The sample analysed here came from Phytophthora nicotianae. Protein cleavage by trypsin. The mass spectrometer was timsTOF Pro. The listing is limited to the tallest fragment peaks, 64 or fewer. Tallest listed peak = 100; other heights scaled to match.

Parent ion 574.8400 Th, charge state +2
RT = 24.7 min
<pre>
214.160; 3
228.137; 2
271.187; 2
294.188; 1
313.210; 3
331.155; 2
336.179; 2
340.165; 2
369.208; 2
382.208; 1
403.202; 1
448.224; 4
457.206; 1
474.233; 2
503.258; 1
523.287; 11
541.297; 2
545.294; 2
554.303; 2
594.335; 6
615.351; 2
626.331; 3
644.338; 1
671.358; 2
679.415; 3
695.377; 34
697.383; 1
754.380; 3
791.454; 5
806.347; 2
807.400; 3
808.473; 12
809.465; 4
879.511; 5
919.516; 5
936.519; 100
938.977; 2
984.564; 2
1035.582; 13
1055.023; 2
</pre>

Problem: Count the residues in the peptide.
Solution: 12 amino acid residues.

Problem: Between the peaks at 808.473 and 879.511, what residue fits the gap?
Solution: Measured gap 71.038 versus residue mass 71.037: a match to alanine (A).

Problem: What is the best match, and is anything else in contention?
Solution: IVGAITATGAFK
Chance of being right: 0.99

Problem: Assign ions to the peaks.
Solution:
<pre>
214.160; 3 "unassigned"
228.137; 2 "int(VGA)"
271.187; 2 "unassigned"
294.188; 1 "y2"
313.210; 3 "unassigned"
331.155; 2 "unassigned"
336.179; 2 "unassigned"
340.165; 2 "unassigned"
369.208; 2 "unassigned"
382.208; 1 "unassigned"
403.202; 1 "unassigned"
448.224; 4 "unassigned"
457.206; 1 "unassigned"
474.233; 2 "unassigned"
503.258; 1 "unassigned"
523.287; 11 "y5"
541.297; 2 "unassigned"
545.294; 2 "unassigned"
554.303; 2 "unassigned"
594.335; 6 "y6"
615.351; 2 "unassigned"
626.331; 3 "unassigned"
644.338; 1 "unassigned"
671.358; 2 "unassigned"
679.415; 3 "unassigned"
695.377; 34 "y7"
697.383; 1 "unassigned"
754.380; 3 "unassigned"
791.454; 5 "unassigned"
806.347; 2 "unassigned"
807.400; 3 "unassigned"
808.473; 12 "y8"
809.465; 4 "unassigned"
879.511; 5 "y9"
919.516; 5 "unassigned"
936.519; 100 "y10"
938.977; 2 "unassigned"
984.564; 2 "b11-H2O"
1035.582; 13 "y11"
1055.023; 2 "unassigned"
</pre>

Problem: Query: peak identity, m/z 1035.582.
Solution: mz=1035.582; ion=y11; description=the last 11 residues (VGAITATGAFK), charge 1+

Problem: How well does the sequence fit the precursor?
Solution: The expected m/z is 574.8373, making the error +4.6 ppm.

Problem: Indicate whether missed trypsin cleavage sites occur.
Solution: Zero missed sites.

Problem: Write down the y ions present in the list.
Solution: y2, y5, y6, y7, y8, y9, y10 and y11.